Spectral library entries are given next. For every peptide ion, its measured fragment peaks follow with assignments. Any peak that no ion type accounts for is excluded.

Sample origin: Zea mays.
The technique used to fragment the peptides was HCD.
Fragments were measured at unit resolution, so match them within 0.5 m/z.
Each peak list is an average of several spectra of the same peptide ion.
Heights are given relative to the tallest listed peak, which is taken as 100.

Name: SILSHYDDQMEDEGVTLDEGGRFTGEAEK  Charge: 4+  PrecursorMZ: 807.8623
(129.27 33) "y1-H2O"
(147.13 19) "y1"
(173.11 57) "a2"
(201.17 29) "b2"
(258.17 20) "y2-H2O"
(276.23 12) "y2"
(347.30 17) "y3"
(373.26 12) "a4"
(538.34 11) "b5"
(591.00 28) "y11^2"
(648.52 28) "y12^2"
(705.05 41) "y13^2"
(746.51 11) "y14-H2O^2"
(755.71 100) "y14^2"
(766.94 11) "y21^3"
(805.12 36) "y15^2"
(833.67 97) "y16^2"
(898.09 41) "y17^2"
(931.48 20) "b8"
(932.57 12) "b8 isotope"
(955.66 53) "y18^2"
(1020.15 39) "y19^2"
(1051.62 16) "y10"
(1059.54 64) "b9"
(1060.53 34) "b9 isotope"
(1180.63 20) "y11"
(1190.62 19) "b10"
(1295.73 13) "y12"
(1296.64 12) "y12 isotope"
(1408.81 11) "y13"
Est. probability: 0.99

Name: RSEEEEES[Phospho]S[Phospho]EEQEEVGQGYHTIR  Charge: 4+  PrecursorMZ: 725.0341
(129.11 25) "a1"
(175.15 43) "y1"
(389.29 46) "y3"
(466.47 80) "y8^2"
(502.27 39) "b4"
(526.41 61) "y4"
(580.50 29) "y10^2"
(631.33 87) "b5"
(632.39 25) "b5 isotope"
(644.89 37) "y11^2"
(689.50 24) "y5"
(700.31 53) "prec-H3PO4^4"
(742.37 21) "b6-H2O"
(746.48 86) "y6"
(747.63 38) "y6 isotope"
(756.27 29) "b12-H3PO4^2 or y18^3"
(760.38 80) "b6"
(761.34 29) "b6 isotope"
(773.45 27) "y13^2"
(931.54 100) "y8"
(932.54 63) "y8 isotope"
(1030.59 21) "y9"
Est. probability: 0.99

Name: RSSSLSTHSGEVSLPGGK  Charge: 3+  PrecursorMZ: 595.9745
(147.19 10) "y1"
(186.18 6) "y2-H2O"
(204.20 15) "y2"
(261.21 15) "y3"
(340.30 9) "y4-H2O"
(358.31 100) "y4"
(359.30 13) "y4 isotope"
(428.80 16) "b8^2"
(471.40 7) "y5"
(472.44 26) "b9^2"
(492.04 11) "b10-H2O^2"
(501.08 14) "b10^2"
(525.49 7) "y11-H2O^2"
(534.50 14) "y11^2"
(556.57 12) "b11-H2O^2"
(558.42 12) "y6"
(565.49 51) "b11^2"
(590.26 57) "prec-H2O^3"
(614.97 25) "b12^2"
(618.45 15) "b6"
(649.59 74) "b13-H2O^2"
(657.53 9) "y7"
(658.53 31) "b13^2"
(701.46 23) "b7-H2O"
(706.15 19) "b14-H2O^2"
(715.04 8) "b14^2"
(719.48 52) "b7"
(720.48 14) "b7 isotope"
(843.56 20) "y9"
(844.54 6) "y9 isotope"
(856.55 9) "b8"
(930.59 29) "y10"
(931.60 9) "y10 isotope"
Est. probability: 0.99

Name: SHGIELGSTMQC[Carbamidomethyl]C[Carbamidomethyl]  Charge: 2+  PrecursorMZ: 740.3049
(179.07 79) "y1"
(225.10 28) "b2"
(282.19 22) "b3"
(321.13 29) "y2-H2O"
(339.15 100) "y2"
(367.32 11) "a4"
(395.28 16) "b4"
(449.17 22) "y3-H2O"
(467.29 12) "y3"
(506.35 7) "b5-H2O"
(619.39 10) "b6-H2O"
(637.40 27) "b6"
(638.44 8) "b6 isotope"
(676.38 7) "b7-H2O"
(694.46 21) "b7"
(695.46 7) "b7 isotope"
(763.47 13) "b8-H2O"
(781.42 11) "b8"
(864.52 26) "b9-H2O"
(865.56 9) "b9-H2O isotope"
(882.51 24) "b9"
(883.57 9) "b9 isotope"
(995.53 21) "b10-H2O"
(1013.55 18) "b10"
(1113.61 13) "a11"
(1123.68 9) "b11-H2O"
(1141.64 25) "b11"
(1142.56 14) "b11 isotope"
Est. probability: 0.99

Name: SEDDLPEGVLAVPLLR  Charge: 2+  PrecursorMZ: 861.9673
(175.13 6) "y1"
(189.24 6) "a2"
(199.21 5) "b2-H2O"
(217.11 11) "b2"
(332.24 6) "b3"
(383.24 9) "y3-H2O"
(384.24 3) "y3-H2O isotope"
(429.17 8) "b4-H2O"
(447.21 17) "b4"
(448.26 2) "b4 isotope"
(481.45 5) "y4-NH3"
(498.40 30) "y4"
(499.38 7) "y4 isotope"
(532.34 10) "a5"
(542.37 5) "b5-H2O"
(560.41 6) "b5"
(582.44 5) "y11^2"
(597.52 11) "y5"
(598.48 3) "y5 isotope"
(668.54 15) "y6"
(669.54 6) "y6 isotope"
(781.66 26) "y7"
(782.61 9) "y7 isotope"
(880.64 5) "y8"
(937.72 21) "y9"
(938.68 5) "y9 isotope"
(942.51 2) "b9"
(1066.77 9) "y10"
(1067.81 3) "y10 isotope"
(1145.77 3) "y11-H2O"
(1163.80 100) "y11"
(1164.83 42) "y11 isotope"
(1276.86 2) "y12"
Est. probability: 0.99